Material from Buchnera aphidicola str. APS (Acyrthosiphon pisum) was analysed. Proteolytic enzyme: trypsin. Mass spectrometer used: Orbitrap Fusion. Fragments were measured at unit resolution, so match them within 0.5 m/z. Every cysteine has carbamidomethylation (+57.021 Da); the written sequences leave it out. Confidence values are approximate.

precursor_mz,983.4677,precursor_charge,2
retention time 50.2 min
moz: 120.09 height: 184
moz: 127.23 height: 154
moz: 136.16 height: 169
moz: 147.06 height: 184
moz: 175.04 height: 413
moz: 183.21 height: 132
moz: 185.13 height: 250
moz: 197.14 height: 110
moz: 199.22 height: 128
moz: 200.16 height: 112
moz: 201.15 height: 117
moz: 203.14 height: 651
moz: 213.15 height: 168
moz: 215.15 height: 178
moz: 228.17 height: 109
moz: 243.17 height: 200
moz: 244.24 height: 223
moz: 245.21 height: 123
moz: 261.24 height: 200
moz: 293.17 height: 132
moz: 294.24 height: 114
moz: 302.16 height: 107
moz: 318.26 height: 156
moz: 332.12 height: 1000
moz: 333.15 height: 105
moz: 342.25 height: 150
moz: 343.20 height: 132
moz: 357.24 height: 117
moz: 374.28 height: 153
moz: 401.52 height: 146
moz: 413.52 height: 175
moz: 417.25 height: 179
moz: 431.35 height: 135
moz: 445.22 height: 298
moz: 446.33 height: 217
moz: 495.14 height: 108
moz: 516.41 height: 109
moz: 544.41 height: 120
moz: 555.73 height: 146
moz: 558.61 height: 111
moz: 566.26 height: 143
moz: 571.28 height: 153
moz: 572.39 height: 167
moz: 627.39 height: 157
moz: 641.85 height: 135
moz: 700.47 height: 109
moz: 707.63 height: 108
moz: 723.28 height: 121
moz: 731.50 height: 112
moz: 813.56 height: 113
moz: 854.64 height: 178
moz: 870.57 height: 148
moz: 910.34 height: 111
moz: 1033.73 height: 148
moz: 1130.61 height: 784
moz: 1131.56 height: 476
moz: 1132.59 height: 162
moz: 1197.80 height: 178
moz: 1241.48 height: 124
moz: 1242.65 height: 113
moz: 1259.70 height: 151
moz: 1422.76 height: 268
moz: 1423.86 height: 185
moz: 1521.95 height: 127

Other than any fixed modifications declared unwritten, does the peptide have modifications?
None.

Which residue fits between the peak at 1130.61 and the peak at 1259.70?
For a gap of 129.09, the match is glutamate (E), with residue mass 129.04.

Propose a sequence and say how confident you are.
#1 AMEIVYEPYGLENYFK - 0.99

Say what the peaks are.
147.06: y1
294.24: y2
571.28: y4
700.47: y5
813.56: y6
870.57: y7
1130.61: y9
1259.70: y10
1422.76: y11
203.14: b2
332.12: b3
445.22: b4
544.41: b5
185.13: b2-H2O
175.04: a2
417.25: a4
516.41: a5
120.09: immonium F
136.16: immonium Y
1131.56: y9 isotope
1423.86: y11 isotope

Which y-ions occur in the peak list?
y1, y2, y4, y5, y6, y7, y9, y10 and y11.

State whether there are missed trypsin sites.
No site was missed.

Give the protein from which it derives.
Carbamoyl phosphate synthase large chain (carB, P57244), residues 724 to 739.

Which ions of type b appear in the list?
b2, b3, b4 and b5.